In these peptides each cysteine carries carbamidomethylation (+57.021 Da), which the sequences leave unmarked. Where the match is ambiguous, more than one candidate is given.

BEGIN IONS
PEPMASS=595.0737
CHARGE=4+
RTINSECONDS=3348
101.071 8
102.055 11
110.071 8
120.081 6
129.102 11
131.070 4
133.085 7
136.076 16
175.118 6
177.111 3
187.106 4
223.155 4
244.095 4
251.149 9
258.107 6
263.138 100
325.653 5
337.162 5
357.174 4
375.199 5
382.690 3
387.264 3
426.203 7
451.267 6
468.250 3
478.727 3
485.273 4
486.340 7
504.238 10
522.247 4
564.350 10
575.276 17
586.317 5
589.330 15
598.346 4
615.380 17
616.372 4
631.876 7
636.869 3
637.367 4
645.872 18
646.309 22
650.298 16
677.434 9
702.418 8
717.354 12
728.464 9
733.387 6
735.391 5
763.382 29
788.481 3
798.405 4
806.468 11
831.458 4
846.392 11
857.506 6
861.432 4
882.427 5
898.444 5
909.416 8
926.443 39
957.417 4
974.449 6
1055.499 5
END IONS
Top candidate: HLSIILEKDQLIQEAAAENNK
Assignment confidence: 99%
Chemical formula: C103H173N29O35
Calculated mass: 2376.2649 Da
Matched intensity: 38%
Bonds covered: 14 of 20
Species: Homo sapiens
Measured neutral mass: 2376.266 Da
Assigned peaks: y3 (375.20); y4 (504.24); y5 (575.28); y6 (646.31); y7 (717.35); y8 (846.39); y9 (974.45); b2 (251.15); b4 (451.27); b5 (564.35); b6 (677.43); b7 (806.47); b10 2+ (589.33); b11 2+ (645.87); b12 2+ (702.42); y1-H2O (129.10); y9-NH3 (957.42); y9-H2O 2+ (478.73); b11-H2O 2+ (636.87); b11-NH3 2+ (637.37); a2 (223.16); int. DQL (357.17); int. KDQL (485.27); imm(Q) (101.07); imm(E) (102.06); imm(H) (110.07)

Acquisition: The origin of the sample is Homo sapiens. Enzymatic digestion was performed using trypsin. Ion dissociation was performed by HCD.